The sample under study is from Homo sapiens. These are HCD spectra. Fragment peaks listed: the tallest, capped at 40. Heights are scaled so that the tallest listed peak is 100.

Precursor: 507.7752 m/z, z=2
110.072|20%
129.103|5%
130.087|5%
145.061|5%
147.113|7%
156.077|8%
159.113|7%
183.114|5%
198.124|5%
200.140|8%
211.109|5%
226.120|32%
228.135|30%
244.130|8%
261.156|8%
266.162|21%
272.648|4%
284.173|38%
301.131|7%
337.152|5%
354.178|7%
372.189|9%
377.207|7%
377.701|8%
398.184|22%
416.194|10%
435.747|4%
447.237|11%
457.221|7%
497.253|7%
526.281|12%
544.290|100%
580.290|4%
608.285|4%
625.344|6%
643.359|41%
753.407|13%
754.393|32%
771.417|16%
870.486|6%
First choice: GSVQVPYHK
Confidence: secure, 99%
PTMs: none | Elemental formula: C46H71N13O13 | Explained intensity: 83% | Protein match: C-Jun-amino-terminal kinase-interacting protein 1 (MAPK8IP1, Q9UQF2) | Organism: Homo sapiens | Measured neutral mass: 1013.536 Da | Order not shown by the fragments: G1-S2
Marked peaks:
110.072	H immonium
129.103	y1-H2O
130.087	y1-NH3
145.061	b2
147.113	y1
200.140	internal VQ-CO
226.120	b3-H2O
228.135	internal VQ
244.130	b3
266.162	y2-H2O
272.648	y4^2
284.173	y2
301.131	internal YH
354.178	b4-H2O
372.189	b4
377.701	y6-NH3^2
398.184	internal PYH
435.747	y7^2
447.237	y3
497.253	internal VPYH
526.281	y4-H2O
544.290	y4
643.359	y5
754.393	y6-NH3
771.417	y6
870.486	y7